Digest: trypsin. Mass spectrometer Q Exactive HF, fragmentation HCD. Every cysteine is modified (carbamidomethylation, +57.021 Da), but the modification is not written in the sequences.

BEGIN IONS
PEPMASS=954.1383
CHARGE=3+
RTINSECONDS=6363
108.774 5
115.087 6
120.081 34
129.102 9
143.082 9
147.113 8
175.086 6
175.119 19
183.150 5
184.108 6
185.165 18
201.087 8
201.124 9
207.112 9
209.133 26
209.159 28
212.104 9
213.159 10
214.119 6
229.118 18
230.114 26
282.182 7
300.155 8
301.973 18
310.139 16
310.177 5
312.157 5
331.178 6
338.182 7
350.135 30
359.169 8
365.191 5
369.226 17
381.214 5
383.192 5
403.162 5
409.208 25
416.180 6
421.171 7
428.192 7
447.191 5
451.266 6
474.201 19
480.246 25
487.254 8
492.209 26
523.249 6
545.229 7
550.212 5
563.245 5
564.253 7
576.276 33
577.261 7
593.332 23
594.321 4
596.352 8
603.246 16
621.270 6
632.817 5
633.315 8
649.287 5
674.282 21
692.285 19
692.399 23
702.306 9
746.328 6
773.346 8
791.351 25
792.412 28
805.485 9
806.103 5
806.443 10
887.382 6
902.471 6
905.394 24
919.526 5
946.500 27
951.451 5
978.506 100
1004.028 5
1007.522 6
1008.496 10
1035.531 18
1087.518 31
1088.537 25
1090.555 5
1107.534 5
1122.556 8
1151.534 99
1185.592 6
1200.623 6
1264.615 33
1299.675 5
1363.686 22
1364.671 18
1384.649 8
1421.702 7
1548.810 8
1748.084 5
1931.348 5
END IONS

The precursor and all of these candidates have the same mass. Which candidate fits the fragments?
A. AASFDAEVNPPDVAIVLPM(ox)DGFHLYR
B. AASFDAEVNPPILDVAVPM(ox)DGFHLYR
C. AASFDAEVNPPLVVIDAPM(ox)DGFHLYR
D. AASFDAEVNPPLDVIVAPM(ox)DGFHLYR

Candidate A. Matches (b and y ions) = 19 for A, 15 for B, 15 for C and 15 for D.

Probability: 0.99
Peak identities: {"a2": 115.087, "F immonium": 120.081, "b2": 143.082, "y1": 175.119, "IV-CO internal": 185.165, "AE internal": 201.087, "EV-CO internal": 201.124, "b3-H2O": 212.104, "IV internal": 213.159, "VN internal": 214.119, "EV internal": 229.118, "b3": 230.114, "AEV internal": 300.155, "PPD internal": 310.139, "PDV internal": 312.157, "y2": 338.182, "SFD internal": 350.135, "b4-H2O": 359.169, "PDVA internal": 383.192, "PPDV internal": 409.208, "ASFD internal": 421.171, "y3": 451.266, "b5-H2O": 474.201, "PPDVA internal": 480.246, "b5": 492.209, "b6-H2O": 545.229, "b6": 563.245, "y9(2+)": 576.276, "PPDVAI internal": 593.332, "y10(2+)": 632.817, "y10(2+) iso1": 633.315, "b7-H2O": 674.282, "b7": 692.285, "b8-H2O": 773.346, "b8": 791.351, "y6": 792.412, "b9-H2O": 887.382, "b9": 905.394, "y17-CH4SO(2+)": 946.500, "y17(2+)": 978.506, "y18(2+)": 1035.531, "y9": 1151.534, "y10-CH4SO": 1200.623, "y10": 1264.615, "y11": 1363.686, "b14": 1384.649}